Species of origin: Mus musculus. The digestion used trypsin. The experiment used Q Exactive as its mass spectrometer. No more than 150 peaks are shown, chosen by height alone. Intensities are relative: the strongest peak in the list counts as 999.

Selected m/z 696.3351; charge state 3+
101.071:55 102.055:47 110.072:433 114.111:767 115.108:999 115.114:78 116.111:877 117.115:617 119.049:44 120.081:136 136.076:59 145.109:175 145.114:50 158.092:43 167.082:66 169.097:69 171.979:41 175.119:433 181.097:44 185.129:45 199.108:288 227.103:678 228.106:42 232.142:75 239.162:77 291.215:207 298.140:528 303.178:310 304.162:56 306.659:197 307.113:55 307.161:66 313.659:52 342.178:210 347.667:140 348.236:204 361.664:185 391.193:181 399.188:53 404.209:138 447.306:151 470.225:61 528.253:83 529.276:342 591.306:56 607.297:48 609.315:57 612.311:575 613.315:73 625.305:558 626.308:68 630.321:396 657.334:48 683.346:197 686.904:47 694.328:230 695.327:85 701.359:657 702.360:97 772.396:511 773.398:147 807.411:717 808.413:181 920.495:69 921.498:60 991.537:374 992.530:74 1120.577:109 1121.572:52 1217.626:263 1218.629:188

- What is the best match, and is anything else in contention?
    [iTRAQ4plex]-SAPETAAPEALLS[Phospho]PHSER | 99%

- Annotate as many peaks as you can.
  - imm. E, 102.055
- imm. H, 110.072
- reporter, 114.111
- reporter, 115.108
- reporter, 115.114
- reporter, 116.111
- reporter, 117.115
- intact tag, 145.109
- y1-NH3, 158.092
- AP internal, 169.097
- y1, 175.119
- AL internal, 185.129
- PE-CO internal, 199.108
- PE internal, 227.103
- PE internal isotope, 228.106
- b1, 232.142
- APE internal, 298.140
- b2, 303.178
- y2, 304.162
- y6-H3PO4++, 347.667
- y3, 391.193
- APET internal, 399.188
- y7-H3PO4++, 404.209
- PETAA internal, 470.225
- y4, 528.253
- b4, 529.276
- y5-H2O, 607.297
- y11-H3PO4++, 609.315
- b5-H2O, 612.311
- b5-H2O isotope, 613.315
- y5, 625.305
- y5 isotope, 626.308
- b5, 630.321
- b6-H2O, 683.346
- y6-H3PO4, 694.328
- y6-H3PO4 isotope, 695.327
- b6, 701.359
- b6 isotope, 702.360
- b7, 772.396
- b7 isotope, 773.398
- y7-H3PO4, 807.411
- y7-H3PO4 isotope, 808.413
- y8-H3PO4, 920.495
- y8-H3PO4 isotope, 921.498
- y9-H3PO4, 991.537
- y10-H3PO4, 1120.577
- y10-H3PO4 isotope, 1121.572
- y11-H3PO4, 1217.626
- y11-H3PO4 isotope, 1218.629

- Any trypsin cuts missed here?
  The peptide contains none.

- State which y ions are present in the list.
  y1, y2, y3, y4 and y5.